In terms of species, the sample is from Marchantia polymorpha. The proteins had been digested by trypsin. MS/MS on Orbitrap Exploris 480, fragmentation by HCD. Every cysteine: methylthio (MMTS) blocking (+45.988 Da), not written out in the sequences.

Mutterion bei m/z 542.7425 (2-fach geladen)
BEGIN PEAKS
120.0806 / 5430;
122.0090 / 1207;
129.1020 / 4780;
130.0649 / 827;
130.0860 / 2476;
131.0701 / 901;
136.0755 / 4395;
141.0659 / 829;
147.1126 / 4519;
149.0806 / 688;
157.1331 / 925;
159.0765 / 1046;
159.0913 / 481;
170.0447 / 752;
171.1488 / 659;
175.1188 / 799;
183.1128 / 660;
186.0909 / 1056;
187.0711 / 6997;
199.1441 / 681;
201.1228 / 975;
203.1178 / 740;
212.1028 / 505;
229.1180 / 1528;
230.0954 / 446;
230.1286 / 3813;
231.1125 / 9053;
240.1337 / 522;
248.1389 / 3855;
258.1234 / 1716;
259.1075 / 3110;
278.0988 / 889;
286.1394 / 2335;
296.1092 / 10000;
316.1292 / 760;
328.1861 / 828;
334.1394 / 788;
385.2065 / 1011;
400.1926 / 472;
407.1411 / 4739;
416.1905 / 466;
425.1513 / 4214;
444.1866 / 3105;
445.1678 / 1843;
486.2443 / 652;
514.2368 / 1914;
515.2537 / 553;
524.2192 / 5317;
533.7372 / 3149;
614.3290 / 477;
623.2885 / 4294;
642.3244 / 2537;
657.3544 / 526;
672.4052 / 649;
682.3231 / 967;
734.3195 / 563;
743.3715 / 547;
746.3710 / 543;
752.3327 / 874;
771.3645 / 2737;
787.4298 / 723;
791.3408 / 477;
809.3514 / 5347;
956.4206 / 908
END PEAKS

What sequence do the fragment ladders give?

Precursor neutral mass is 1083.470 Da (m/z 542.7425, charge state 2+).

Stepping through the y ions from the C-terminus, beginning from water plus a proton (19.018):
y1 147.1126: +128.0948 = K
y2 296.1092: +148.9966 = C(+45.99)
y3 425.1513: +129.0421 = E
y4 524.2192: +99.0679 = V
y5 623.2885: +99.0693 = V
y6 752.3327: +129.0442 = E
y7 809.3514: +57.0187 = G
y8 956.4206: +147.0692 = F
MH+ exceeds the last y ion by 128.06, corresponding to Q

Answer: the peptide is QFGEVVECK, with calculated mass 1083.473 Da.

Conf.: 99%
Identified fragments: 120.0806 imm F, 129.1020 y(1)-18, 130.0860 y(1)-17, 147.1126 y(1), 159.0765 internal-GE-28, 171.1488 internal-VV-28, 187.0711 internal-GE, 199.1441 internal-VV, 201.1228 internal-EV-28, 229.1180 internal-EV, 248.1389 a(2), 258.1234 b(2)-18, 259.1075 b(2)-17, 278.0988 y(2)-18, 286.1394 internal-GEV, 296.1092 y(2), 316.1292 b(3)-17, 328.1861 internal-EVV, 334.1394 internal-FGE, 385.2065 internal-GEVV, 407.1411 y(3)-18, 425.1513 y(3), 444.1866 b(4)-18, 445.1678 b(4)-17, 524.2192 y(4), 533.7372 precursor-18^2+, 623.2885 y(5), 642.3244 b(6)-18, 734.3195 y(6)-18, 752.3327 y(6), 771.3645 b(7)-18, 791.3408 y(7)-18, 809.3514 y(7), 956.4206 y(8)